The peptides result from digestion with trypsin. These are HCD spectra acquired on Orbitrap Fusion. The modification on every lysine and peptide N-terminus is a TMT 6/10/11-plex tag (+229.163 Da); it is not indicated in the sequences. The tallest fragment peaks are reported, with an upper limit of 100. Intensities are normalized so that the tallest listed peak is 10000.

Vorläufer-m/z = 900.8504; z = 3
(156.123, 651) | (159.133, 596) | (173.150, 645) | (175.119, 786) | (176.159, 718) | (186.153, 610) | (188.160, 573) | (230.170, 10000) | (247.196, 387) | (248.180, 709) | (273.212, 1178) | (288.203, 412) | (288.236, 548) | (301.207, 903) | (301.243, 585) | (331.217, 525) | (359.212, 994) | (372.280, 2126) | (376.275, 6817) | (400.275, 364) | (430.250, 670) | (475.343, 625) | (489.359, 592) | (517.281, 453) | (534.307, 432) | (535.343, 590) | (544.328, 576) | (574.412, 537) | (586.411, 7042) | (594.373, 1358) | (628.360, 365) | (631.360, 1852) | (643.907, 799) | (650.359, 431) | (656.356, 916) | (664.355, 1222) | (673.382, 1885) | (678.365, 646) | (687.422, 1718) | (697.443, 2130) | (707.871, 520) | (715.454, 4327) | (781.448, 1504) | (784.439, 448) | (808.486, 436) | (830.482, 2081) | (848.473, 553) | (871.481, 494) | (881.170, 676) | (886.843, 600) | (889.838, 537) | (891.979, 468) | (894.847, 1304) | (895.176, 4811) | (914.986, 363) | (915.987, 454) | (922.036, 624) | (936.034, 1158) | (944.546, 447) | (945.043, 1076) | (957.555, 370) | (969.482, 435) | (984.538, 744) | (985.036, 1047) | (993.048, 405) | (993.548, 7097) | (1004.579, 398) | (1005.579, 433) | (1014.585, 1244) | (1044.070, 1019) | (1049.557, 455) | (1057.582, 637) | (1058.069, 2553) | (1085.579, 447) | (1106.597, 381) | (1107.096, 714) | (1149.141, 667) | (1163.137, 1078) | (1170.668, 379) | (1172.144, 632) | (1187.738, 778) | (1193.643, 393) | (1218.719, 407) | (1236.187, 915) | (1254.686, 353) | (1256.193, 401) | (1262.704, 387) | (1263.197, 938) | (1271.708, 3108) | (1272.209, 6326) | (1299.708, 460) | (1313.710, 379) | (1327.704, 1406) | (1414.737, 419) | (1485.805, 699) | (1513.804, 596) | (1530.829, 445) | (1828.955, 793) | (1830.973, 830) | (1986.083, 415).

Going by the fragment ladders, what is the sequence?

Neutral mass 2699.529 Da (precursor m/z 900.8504, 3+).

y fragments, read from the C-terminus, starting with one water and one proton (19.018):
y1 376.275: +357.257 = K(+229.16)
y2 489.359: +113.084 = L/I
y3 586.411: +97.052 = P
y4 715.454: +129.043 = E
y5 830.482: +115.028 = D
y6 1187.738: +357.256 = K(+229.16)
MH+ - last y ion: 1512.80 = an unread stretch

The b series goes from the N-terminus, and its starting value is a proton (1.007):
b1 359.212: +358.205 = E with the terminal +229.16
b2 430.250: +71.038 = A
b3 517.281: +87.031 = S
b4 673.382: +156.101 = R
b(n) 1085.579: +412.197 = an unread stretch
b(n) 1327.704: +242.125 = a gap that fits E + L/I (order open)
b(n) 1414.737: +87.033 = S
b(n) 1513.804: +99.067 = V
b(n) 1986.083: +472.279 = a gap that fits D + K(+229.16) (order open)

Partial sequence: EASR{412.197}{242.125}SVKDEPLK. Leu and Ile weigh the same, so both are written L.

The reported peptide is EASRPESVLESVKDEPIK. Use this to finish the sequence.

PESV weighs 412.196, for the gap of 412.197.
LE weighs 242.127, for the gap of 242.125.
Total: 2699.531 Da calculated, 2699.529 Da from the precursor.

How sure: 99%
Fragment assignments:
cleaved tag 230.170
a1 331.217
b1 359.212
y1 376.275
b2 430.250
y2 489.359
b3 517.281
y3 586.411
y6 2+ 594.373
y7 2+ 643.907
b4-NH3 656.356
b10 2+ 664.355
b4 673.382
y8 2+ 687.422
y4-H2O 697.443
b11 2+ 707.871
y4 715.454
y17 3+ 781.448
y10 2+ 808.486
y5 830.482
parent-H2O 3+ 894.847
parent-NH3 3+ 895.176
b13 2+ 936.034
b7-NH3 969.482
b14-H2O 2+ 984.538
b14-NH3 2+ 985.036
b14 2+ 993.548
y14-H2O 2+ 1005.579
y14 2+ 1014.585
b15-NH3 2+ 1049.557
a8 1057.582
b15 2+ 1058.069
b8 1085.579
b16 2+ 1106.597
b16 2+ 13C 1107.096
b17 2+ 1163.137
y6 1187.738
a10 1299.708
b10 1327.704
b11 1414.737
a12 1485.805
b12 1513.804
b14 1986.083